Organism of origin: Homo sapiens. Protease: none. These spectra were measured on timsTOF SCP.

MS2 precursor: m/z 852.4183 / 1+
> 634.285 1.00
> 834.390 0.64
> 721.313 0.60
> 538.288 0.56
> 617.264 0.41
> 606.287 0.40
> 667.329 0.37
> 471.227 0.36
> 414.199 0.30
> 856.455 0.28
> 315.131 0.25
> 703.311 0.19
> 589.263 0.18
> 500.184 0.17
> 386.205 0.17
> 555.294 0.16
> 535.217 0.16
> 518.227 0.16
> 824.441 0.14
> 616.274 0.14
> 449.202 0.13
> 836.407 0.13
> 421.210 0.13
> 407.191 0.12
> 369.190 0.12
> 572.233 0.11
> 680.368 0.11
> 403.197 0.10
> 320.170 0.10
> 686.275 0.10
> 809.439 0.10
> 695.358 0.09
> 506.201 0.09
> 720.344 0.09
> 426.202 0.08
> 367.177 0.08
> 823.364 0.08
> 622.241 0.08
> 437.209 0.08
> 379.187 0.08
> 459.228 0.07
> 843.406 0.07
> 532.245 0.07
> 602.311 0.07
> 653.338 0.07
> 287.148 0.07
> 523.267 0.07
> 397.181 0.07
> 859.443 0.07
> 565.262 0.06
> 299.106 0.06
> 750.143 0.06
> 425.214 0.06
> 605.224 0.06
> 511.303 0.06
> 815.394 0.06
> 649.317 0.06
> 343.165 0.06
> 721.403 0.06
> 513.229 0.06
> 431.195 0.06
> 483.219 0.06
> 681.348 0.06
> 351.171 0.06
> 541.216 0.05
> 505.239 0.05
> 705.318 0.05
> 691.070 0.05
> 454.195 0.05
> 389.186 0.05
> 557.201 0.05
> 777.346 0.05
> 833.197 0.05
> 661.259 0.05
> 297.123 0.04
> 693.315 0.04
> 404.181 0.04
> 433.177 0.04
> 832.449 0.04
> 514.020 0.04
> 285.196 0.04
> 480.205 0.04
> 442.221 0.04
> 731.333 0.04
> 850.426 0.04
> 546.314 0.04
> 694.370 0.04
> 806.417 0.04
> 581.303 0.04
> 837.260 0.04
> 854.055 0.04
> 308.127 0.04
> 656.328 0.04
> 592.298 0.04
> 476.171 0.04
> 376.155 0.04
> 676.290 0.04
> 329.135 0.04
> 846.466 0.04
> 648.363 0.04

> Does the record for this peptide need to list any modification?
None.

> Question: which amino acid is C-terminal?
That is leucine or isoleucine (L/I).

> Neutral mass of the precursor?
Applying (m/z − 1.00728) × 1 yields 851.411 Da.

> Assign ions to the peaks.
y_5 at 538.288, y_6 +E at 667.329, b_3 +GQE at 315.131, b_4 +V at 414.199, b_5 +G at 471.227, b_6 +Y at 634.285, b_7 +S at 721.313, y_4-H2O at 421.210, y_6-H2O at 649.317, b_5-NH3 at 454.195, b_6-H2O at 616.274, b_6-NH3 at 617.264, b_7-H2O at 703.311, a_4 at 386.205, a_6 at 606.287, a_7 at 693.315, parent-H2O at 834.390, int(GYS) at 308.127, int(VGYS) at 407.191, int(EVGY) at 449.202

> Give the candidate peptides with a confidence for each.
GQEVGYSI - 99%

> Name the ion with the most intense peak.
m/z 634.285, ion b_6, the first 6 residues (GQEVGY), charge 1+.

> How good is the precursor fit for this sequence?
Referenced to the computed m/z of 852.4098, the error is +10.0 ppm.

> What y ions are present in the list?
y5 and y6.